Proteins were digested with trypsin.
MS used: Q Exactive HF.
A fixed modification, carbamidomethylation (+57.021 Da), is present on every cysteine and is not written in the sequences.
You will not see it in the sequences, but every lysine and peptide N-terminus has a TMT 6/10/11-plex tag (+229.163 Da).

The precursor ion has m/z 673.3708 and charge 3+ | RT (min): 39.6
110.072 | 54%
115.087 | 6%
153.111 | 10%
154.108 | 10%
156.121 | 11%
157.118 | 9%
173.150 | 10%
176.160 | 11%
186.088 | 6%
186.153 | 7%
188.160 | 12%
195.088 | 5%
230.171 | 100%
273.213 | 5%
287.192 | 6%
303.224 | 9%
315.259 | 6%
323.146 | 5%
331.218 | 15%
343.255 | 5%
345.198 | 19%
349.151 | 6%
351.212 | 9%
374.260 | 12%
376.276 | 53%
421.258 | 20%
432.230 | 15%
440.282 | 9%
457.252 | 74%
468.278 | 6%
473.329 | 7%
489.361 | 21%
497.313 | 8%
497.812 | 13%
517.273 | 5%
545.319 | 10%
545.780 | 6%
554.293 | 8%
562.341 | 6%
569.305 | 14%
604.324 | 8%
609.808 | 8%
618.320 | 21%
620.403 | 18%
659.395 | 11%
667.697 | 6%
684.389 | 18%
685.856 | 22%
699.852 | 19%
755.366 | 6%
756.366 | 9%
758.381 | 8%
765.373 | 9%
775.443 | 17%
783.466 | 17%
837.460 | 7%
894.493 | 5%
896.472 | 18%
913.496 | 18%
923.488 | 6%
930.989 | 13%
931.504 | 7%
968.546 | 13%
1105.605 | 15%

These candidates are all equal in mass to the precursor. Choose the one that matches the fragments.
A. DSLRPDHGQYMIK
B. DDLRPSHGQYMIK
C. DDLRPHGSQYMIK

A fits best. The counts of b and y ions that match are 17 for A, 14 for B and 10 for C.

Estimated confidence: 0.99
Explained peaks: immonium H at 110.072, int GQ at 186.088, int HG at 195.088, intact tag at 230.171, int HGQ at 323.146, b1 at 345.198, int GQY at 349.151, b4++ at 351.212, y1 at 376.276, b2 at 432.230, b6++ at 457.252, y2 at 489.361, b7-NH3++ at 517.273, b3 at 545.319, b8-NH3++ at 545.780, b8++ at 554.293, b9-NH3++ at 609.808, b9++ at 618.320, y3 at 620.403, p-NH3+++ at 667.697, b4-NH3 at 684.389, b10++ at 699.852, b11-H2O++ at 756.366, b11++ at 765.373, y4 at 783.466, y12++ at 837.460, y5-NH3 at 894.493, b6-NH3 at 896.472, b6 at 913.496, y6 at 968.546, y7 at 1105.605